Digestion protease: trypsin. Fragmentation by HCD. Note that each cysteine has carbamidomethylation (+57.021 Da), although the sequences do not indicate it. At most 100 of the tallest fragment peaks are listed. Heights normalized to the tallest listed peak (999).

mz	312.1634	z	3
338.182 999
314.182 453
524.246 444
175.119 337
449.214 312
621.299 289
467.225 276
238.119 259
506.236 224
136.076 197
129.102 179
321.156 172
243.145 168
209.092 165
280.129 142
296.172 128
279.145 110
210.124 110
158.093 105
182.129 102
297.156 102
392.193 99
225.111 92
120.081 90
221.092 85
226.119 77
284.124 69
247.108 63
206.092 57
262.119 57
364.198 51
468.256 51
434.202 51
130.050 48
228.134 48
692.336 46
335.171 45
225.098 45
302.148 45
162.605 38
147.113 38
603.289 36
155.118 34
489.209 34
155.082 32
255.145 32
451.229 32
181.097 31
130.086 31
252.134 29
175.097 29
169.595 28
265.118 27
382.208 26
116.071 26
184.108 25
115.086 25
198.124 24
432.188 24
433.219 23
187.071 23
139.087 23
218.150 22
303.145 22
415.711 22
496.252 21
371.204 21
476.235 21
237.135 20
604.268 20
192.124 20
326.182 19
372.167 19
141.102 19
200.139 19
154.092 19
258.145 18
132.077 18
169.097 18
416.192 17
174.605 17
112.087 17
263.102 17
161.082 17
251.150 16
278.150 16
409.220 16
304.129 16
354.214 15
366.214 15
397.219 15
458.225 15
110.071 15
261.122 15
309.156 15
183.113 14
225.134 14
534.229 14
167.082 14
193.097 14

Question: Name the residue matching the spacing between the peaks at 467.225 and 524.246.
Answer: The separation is 57.021, consistent with glycine (G) at residue mass 57.021.

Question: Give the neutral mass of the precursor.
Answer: The calculation (m/z − 1.00728) × 3 returns 933.468 Da.

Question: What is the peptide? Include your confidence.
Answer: NKAPGEYR
Conf.: 0.99

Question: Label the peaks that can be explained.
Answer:
ion	m/z
y2	338.182
b3	314.182
y4	524.246
y1	175.119
y3-H2O	449.214
y5	621.299
y3	467.225
y4-H2O	506.236
imm(Y)	136.076
y2-NH3	321.156
b2	243.145
b3-H2O	296.172
y1-NH3	158.093
b3-NH3	297.156
y3-H2O 2+	225.111
b2-NH3	226.119
internal PGE	284.124
b5	468.256
y6	692.336
y5-H2O 2+	302.148
y5-H2O	603.289
internal PG	155.082
b5-NH3	451.229
y2 2+	169.595
internal GE	187.071
y5-NH3	604.268
internal AP-CO	141.102
internal KA	200.139
internal AP	169.097
imm(R-NH3)	112.087
y2-NH3 2+	161.082
internal KAPG	354.214
b2-H2O	225.134

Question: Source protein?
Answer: Syntaxin-binding protein 1 (STXBP1, P61764), residues 525 to 532.

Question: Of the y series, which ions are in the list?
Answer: y1, y2, y3, y4, y5 and y6.